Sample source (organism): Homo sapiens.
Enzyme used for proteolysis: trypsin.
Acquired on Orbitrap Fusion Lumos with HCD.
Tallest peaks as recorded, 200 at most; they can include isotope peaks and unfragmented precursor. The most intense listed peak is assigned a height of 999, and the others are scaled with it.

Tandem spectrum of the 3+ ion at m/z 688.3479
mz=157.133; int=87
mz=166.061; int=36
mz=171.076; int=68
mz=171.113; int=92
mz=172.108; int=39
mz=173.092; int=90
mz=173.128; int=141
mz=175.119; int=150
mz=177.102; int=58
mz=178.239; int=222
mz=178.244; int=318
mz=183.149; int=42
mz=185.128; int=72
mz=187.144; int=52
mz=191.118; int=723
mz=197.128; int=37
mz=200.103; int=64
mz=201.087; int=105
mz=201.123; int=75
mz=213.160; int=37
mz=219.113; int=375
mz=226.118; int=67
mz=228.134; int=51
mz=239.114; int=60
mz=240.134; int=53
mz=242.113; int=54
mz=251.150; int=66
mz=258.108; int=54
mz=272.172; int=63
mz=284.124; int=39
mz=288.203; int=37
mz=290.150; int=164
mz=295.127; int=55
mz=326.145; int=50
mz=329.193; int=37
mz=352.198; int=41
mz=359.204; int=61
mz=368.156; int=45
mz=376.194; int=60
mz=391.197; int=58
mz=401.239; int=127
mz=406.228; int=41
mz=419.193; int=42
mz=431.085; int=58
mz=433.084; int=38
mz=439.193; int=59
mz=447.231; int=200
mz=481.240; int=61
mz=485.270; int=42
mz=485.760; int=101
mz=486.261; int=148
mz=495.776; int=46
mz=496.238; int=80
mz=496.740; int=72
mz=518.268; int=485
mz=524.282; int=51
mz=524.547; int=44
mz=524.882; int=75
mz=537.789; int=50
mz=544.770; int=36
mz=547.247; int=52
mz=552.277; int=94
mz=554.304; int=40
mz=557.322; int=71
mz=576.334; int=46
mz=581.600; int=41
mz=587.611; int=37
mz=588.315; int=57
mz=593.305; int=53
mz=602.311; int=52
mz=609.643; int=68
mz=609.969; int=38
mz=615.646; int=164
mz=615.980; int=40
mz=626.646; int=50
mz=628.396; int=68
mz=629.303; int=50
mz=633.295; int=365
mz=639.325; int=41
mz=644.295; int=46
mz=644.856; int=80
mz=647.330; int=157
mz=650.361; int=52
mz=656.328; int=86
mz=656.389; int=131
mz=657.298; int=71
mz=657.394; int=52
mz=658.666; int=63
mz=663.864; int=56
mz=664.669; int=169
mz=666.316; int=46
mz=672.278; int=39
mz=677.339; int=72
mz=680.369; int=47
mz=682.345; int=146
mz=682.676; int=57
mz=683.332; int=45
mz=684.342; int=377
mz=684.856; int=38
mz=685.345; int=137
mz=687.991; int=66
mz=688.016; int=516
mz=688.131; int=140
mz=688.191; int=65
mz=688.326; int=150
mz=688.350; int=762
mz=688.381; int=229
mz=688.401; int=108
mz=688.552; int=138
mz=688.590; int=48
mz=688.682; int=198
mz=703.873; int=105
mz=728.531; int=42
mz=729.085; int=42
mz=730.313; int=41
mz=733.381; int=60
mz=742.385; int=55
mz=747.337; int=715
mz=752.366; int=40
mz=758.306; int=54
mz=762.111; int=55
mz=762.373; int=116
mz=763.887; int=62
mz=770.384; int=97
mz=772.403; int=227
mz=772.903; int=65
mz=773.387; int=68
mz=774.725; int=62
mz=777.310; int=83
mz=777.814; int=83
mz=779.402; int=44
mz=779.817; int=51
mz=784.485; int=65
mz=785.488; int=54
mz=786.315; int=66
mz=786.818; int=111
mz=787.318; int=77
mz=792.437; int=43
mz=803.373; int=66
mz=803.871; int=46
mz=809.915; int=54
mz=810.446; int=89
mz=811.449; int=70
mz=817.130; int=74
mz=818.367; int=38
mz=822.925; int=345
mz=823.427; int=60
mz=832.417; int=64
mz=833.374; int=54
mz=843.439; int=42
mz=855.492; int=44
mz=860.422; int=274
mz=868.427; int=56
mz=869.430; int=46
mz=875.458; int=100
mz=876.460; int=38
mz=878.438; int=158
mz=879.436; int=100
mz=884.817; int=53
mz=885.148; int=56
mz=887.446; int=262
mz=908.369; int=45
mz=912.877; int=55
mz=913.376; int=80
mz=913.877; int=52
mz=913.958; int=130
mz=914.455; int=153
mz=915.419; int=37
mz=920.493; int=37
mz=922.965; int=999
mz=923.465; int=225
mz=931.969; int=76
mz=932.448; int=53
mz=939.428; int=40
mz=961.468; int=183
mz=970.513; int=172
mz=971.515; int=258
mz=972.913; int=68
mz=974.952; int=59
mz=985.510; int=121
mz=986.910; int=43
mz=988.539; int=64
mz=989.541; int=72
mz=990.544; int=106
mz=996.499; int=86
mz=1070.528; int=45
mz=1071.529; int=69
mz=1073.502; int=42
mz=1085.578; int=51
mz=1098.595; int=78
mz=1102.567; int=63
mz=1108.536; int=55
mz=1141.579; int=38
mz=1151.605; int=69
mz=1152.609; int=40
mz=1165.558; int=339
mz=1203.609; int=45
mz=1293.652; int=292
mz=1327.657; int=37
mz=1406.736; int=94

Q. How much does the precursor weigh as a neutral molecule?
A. The calculation (m/z − 1.00728) × 3 returns 2062.022 Da.

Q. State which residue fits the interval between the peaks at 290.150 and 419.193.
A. Observed 129.043, residue mass 129.043, matched to glutamate (E).

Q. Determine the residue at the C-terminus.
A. Residue: arginine (R).

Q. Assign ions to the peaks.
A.
| m/z | ion |
|---|---|
| 173.092 | internal AE-CO |
| 175.119 | y1 |
| 191.118 | a2 |
| 201.087 | internal AE |
| 219.113 | b2 |
| 228.134 | internal LN |
| 239.114 | internal TH |
| 251.150 | internal HI |
| 258.108 | internal DAA |
| 290.150 | b3 |
| 352.198 | internal THI |
| 368.156 | internal ETH |
| 376.194 | y3 |
| 391.197 | a4 |
| 419.193 | b4 |
| 439.193 | internal AETH |
| 447.231 | y4 |
| 481.240 | y9^2+ |
| 518.268 | y5 |
| 593.305 | b11-H2O^2+ |
| 602.311 | b11^2+ |
| 615.646 | y17^3+ |
| 615.980 | y17^3+ 13C |
| 629.303 | a6 |
| 633.295 | y6 |
| 647.330 | y12^2+ |
| 657.298 | b6 |
| 664.669 | y18^3+ |
| 682.345 | parent-H2O^3+ |
| 682.676 | parent-H2O^3+ 13C |
| 688.350 | parent^3+ |
| 703.873 | y13^2+ |
| 730.313 | y7-NH3 |
| 742.385 | a7 |
| 747.337 | y7 |
| 752.366 | b7-H2O |
| 763.887 | y14-NH3^2+ |
| 770.384 | b7 |
| 772.403 | y14^2+ |
| 772.903 | y14^2+ 13C |
| 773.387 | b14^2+ |
| 822.925 | y15^2+ |
| 823.427 | y15^2+ 13C |
| 860.422 | y8 |
| 878.438 | y16-H2O^2+ |
| 887.446 | y16^2+ |
| 913.958 | y17-H2O^2+ |
| 914.455 | y17-H2O^2+ 13C |
| 922.965 | y17^2+ |
| 923.465 | y17^2+ 13C |
| 961.468 | y9 |
| 996.499 | y18^2+ |
| 1102.567 | b10 |
| 1108.536 | y10 |
| 1165.558 | y11 |
| 1203.609 | b11 |
| 1293.652 | y12 |
| 1406.736 | y13 |

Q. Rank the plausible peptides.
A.
1. AFAETHIKGFTLNDAANSR (near certain)